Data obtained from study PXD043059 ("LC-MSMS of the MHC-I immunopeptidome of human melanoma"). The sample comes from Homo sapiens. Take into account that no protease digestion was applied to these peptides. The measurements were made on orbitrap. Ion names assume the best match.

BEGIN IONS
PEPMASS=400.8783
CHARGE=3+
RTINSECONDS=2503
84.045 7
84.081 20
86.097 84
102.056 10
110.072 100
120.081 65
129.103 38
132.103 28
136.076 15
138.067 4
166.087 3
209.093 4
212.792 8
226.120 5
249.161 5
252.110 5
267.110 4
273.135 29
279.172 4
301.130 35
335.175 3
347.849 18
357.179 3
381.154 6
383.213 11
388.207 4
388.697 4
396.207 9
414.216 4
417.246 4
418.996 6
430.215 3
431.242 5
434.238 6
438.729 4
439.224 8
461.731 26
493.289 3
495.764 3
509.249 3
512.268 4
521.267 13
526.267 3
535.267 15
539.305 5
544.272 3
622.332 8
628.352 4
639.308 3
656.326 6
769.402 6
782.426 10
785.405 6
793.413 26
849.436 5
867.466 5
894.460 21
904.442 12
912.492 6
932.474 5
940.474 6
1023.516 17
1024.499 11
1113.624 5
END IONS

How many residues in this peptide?
Residues: 9.

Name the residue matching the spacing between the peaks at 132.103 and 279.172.
The separation is 147.069, consistent with phenylalanine (F) at residue mass 147.068.

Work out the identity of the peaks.
  84.045 imm(E-H2O)
  84.081 imm(K-NH3)
  86.097 imm(L/I)
  102.056 imm(E)
  110.072 imm(H)
  120.081 imm(F)
  132.103 y1
  136.076 imm(Y)
  252.110 internal NH
  267.110 internal HE
  279.172 y2
  301.130 b2
  381.154 internal NHE
  388.207 b6-H2O 2+
  388.697 b6-NH3 2+
  396.207 b3-H2O
  414.216 b3
  461.731 b7 2+
  493.289 internal IKNH
  509.249 internal KNHE
  526.267 b8-H2O 2+
  535.267 b8 2+
  769.402 y6-H2O
  793.413 b6
  904.442 b7-H2O

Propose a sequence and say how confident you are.
HYIKNHEFI [99%]

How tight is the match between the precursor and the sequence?
The theoretical m/z is 400.8769, which gives an error of +3.6 ppm.

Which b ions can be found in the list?
b2, b3, b6, b7 and b8.

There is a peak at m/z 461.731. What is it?
Ion b7 2+ is the peak at m/z 461.731: the first 7 residues (HYIKNHE), charge 2+.